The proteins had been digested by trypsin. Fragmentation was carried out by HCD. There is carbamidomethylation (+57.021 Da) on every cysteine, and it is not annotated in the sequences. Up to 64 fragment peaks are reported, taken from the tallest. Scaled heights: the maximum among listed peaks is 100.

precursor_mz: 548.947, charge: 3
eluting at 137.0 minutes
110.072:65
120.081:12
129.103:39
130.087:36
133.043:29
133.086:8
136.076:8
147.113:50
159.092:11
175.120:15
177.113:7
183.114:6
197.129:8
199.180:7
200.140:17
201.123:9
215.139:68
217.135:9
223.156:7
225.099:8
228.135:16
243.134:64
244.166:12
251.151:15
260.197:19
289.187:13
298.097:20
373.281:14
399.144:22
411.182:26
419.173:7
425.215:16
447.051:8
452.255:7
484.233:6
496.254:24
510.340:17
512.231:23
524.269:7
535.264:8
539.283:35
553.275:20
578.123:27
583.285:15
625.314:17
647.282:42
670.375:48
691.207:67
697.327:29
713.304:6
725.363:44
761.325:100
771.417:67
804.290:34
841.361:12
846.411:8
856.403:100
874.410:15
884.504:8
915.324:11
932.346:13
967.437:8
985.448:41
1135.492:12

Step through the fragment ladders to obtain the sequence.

The precursor at m/z 548.947, charge 3+, has a neutral mass of 1643.819 Da.

The y series is read from the C-terminus and starts from water plus a proton (19.018):
y1 147.113: +128.095 = K
y2 260.197: +113.084 = L/I
y3 373.281: +113.084 = L/I
y4 510.340: +137.059 = H
y5 670.375: +160.035 = C(+57.02)
y6 771.417: +101.042 = T
y7 884.504: +113.087 = L/I
From the last y ion up to MH+: 760.32 = a gap, not read here

b ladder from the N-terminus, baseline proton = 1.007:
b ion 419.173: +418.166 = a gap, not read here
b ion 647.282: +228.109 = a gap that fits D + L/I, or E + V, or M + P (order open)
b ion 761.325: +114.043 = N
b ion 874.410: +113.085 = L/I
b ion 1135.492: +261.082 = a gap that fits C(+57.02) + T, or M(+15.99) + N (order open)

Result: <gap 418.166><gap 228.109>NLTCHLLK, incomplete where a mass is shown. Read L as L or I.

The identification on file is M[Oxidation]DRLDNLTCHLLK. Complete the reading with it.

- M[Oxidation]DR: calculated 418.163, observed 418.166
- LD: calculated 228.111, observed 228.109
Peptide mass: 1643.812 Da (calculated).

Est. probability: 99%
Interpreted peaks: 147.113 is y1, 260.197 is y2, 373.281 is y3, 510.340 is y4, 670.375 is y5, 771.417 is y6, 884.504 is y7, 419.173 is b3, 647.282 is b5, 761.325 is b6, 874.410 is b7, 1135.492 is b9, 129.103 is y1-18, 130.087 is y1-17, 583.285 is b5-64, 697.327 is b6-64, 856.403 is b7-18, 846.411 is a7, 399.144 is internal-TCH, 411.182 is internal-CHL, 512.231 is internal-LTCH, 524.269 is internal-CHLL, 110.072 is immonium H, 133.043 is immonium C(cam)